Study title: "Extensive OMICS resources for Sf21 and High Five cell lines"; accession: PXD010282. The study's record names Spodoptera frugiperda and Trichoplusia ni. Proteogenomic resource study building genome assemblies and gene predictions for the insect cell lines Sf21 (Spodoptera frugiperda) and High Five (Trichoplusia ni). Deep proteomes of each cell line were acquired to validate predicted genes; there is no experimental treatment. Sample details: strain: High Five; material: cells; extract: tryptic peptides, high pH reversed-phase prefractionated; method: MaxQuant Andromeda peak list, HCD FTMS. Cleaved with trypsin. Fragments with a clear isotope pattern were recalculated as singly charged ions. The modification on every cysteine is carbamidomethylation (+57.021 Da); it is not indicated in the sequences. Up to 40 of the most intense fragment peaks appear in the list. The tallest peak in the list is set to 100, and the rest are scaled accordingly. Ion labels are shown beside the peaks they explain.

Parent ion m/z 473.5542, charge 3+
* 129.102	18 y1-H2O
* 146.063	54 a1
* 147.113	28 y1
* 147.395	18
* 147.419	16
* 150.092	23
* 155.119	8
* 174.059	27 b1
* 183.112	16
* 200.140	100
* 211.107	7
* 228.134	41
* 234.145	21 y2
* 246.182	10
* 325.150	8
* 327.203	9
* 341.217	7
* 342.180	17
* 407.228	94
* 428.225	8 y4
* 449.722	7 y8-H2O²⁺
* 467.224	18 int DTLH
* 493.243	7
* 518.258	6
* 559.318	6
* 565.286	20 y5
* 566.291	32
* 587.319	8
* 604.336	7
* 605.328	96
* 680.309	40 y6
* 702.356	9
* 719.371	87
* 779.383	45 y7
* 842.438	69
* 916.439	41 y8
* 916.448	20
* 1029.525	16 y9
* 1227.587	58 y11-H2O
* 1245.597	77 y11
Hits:
  [Acetyl]-MDTLHVDHGHSK | 0.99
Chemical formula: C59H91N19O20S
Calculated monoisotopic mass: 1417.6408 Da
Precursor error: -0.1 ppm
Matched intensity: 40%
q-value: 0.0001
From protein: Transmembrane and coiled-coil domains protein 2 isoform X1 (LOC113498096, A0A7E5VZP8)
Precursor neutral mass: 1417.641 Da